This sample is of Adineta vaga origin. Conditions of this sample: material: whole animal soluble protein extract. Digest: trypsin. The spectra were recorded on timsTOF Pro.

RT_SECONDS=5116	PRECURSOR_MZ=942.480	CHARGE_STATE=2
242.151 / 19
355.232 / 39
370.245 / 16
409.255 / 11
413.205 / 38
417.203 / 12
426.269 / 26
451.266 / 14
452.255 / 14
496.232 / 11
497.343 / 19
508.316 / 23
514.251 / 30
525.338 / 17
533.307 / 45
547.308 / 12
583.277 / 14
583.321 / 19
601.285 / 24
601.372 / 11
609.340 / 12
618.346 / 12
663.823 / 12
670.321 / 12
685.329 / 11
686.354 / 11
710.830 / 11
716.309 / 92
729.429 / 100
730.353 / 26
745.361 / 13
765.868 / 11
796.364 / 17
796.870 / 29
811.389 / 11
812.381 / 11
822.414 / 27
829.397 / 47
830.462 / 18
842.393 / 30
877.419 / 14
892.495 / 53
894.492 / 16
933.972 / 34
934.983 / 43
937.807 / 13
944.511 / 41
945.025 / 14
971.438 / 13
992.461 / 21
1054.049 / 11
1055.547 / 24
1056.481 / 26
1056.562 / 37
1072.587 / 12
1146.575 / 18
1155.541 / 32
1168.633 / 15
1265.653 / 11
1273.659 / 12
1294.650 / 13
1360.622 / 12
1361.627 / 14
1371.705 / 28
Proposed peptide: PSIDTSDIYYPVSWIK [70%]; or PSIDSTDIYYPVSWIK [30%]
Labelled peaks for the leading candidate: 533.31: y_4, 729.43: y_6, 892.50: y_7, 1055.55: y_8, 1168.63: y_9, 413.21: b_4, 514.25: b_5, 601.29: b_6, 716.31: b_7, 829.40: b_8, 992.46: b_9, 1155.54: b_10, 1265.65: y_10-H2O, 496.23: b_5-H2O, 583.28: b_6-H2O, 811.39: b_8-H2O, 933.97: precursor-NH3²⁺, 583.32: int. PVSWI